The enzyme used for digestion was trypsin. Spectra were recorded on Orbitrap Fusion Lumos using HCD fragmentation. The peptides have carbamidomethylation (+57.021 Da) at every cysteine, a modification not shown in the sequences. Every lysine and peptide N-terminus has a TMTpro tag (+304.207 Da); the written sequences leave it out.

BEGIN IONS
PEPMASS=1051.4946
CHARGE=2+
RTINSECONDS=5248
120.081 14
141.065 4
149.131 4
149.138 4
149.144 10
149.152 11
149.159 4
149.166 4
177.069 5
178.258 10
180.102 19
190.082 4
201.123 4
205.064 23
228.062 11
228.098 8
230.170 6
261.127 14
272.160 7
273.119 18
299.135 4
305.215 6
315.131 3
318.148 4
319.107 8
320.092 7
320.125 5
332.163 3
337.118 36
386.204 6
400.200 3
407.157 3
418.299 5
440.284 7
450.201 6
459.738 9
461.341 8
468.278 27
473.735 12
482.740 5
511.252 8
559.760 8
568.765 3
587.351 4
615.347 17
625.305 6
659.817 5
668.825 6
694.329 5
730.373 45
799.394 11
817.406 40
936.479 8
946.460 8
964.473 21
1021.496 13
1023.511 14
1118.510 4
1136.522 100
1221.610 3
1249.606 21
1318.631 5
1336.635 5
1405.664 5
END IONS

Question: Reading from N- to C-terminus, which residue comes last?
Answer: Asparagine (N).

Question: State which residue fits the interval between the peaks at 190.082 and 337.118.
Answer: Here the gap is 147.036, a match for methionine (M) with oxidation with its residue mass of 147.035.

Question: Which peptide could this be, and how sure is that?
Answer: YFDSFGDLSSASAIM(ox)GN, secure, 99%

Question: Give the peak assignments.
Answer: 190.08 (y2), 337.12 (y3), 450.20 (y4), 468.28 (b1), 615.35 (b2), 730.37 (b3), 817.41 (b4), 964.47 (b5), 1021.50 (b6), 1136.52 (b7), 1249.61 (b8), 1336.64 (b9), 273.12 (y3-CH4SO), 319.11 (y3-H2O), 320.09 (y3-NH3), 386.20 (y4-CH4SO), 799.39 (b4-H2O), 946.46 (b5-H2O), 1118.51 (b7-H2O), 1318.63 (b9-H2O), 1405.66 (b10-H2O), 440.28 (a1), 587.35 (a2), 936.48 (a5), 1221.61 (a8), 177.07 (internal M(ox)G-CO), 201.12 (internal LS), 205.06 (internal M(ox)G), 261.13 (internal IM(ox)), 272.16 (internal SAI), 318.15 (internal IM(ox)G), 320.13 (internal FGD), 332.16 (internal AIM(ox)), 407.16 (internal DSFG), 120.08 (immonium F), 305.22 (cleaved tag)

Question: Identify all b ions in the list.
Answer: b1, b2, b3, b4, b5, b6, b7, b8 and b9.

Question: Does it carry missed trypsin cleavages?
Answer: None were missed.

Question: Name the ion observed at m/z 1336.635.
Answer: The peak at m/z 1336.635 is b9: the first 9 residues (YFDSFGDLS), charge 1+.